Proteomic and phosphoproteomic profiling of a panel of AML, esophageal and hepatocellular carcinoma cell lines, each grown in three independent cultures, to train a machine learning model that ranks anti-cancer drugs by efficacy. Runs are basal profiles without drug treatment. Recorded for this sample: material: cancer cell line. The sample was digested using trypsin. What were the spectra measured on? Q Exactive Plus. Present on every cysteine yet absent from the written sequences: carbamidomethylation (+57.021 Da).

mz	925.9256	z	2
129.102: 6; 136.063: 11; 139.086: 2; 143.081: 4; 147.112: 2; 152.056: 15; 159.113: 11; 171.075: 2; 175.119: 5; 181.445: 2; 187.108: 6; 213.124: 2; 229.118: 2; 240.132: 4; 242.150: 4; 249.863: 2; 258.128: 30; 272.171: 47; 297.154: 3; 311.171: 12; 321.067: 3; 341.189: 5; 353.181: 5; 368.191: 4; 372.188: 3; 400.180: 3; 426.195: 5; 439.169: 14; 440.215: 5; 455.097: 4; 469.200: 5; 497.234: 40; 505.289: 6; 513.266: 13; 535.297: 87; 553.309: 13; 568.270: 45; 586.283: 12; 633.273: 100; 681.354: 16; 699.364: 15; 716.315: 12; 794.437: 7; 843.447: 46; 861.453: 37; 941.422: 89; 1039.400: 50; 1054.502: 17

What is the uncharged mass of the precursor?
A neutral mass of 1849.837 Da follows from (m/z − 1.00728) × 2.

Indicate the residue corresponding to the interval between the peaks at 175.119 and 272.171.
The difference is 97.052, which corresponds to proline (P), residue mass 97.053.

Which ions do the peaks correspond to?
y1 +R at 175.12; y2 +P at 272.17; y3 +S[+79.9663] at 439.17; y5 +PP at 633.27; y8 +PQT[+79.9663] at 1039.40; b2 +SV at 187.11; b7 at 586.28; b8 +L at 699.36; y3-H3PO4 at 341.19; y5-H3PO4 at 535.30; y6-H3PO4 at 716.32; y8-H3PO4 at 941.42; y9-H3PO4 at 1054.50; b3-H2O at 240.13; b4-H2O at 311.17; b5-H2O at 440.22; b6-H2O at 497.23; b7-H2O at 568.27; b8-H2O at 681.35; b9-H2O at 794.44; a2 at 159.11; AA internal at 143.08; VAA internal at 242.15

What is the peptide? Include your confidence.
* SVAAEGALLPQT[+79.9663]PPS[+79.9663]PR - 99%

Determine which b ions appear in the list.
b2, b7 and b8.

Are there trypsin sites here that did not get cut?
There are none.

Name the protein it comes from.
Ras-specific guanine nucleotide-releasing factor RalGPS2 (RALGPS2, Q86X27), residues 315 to 331.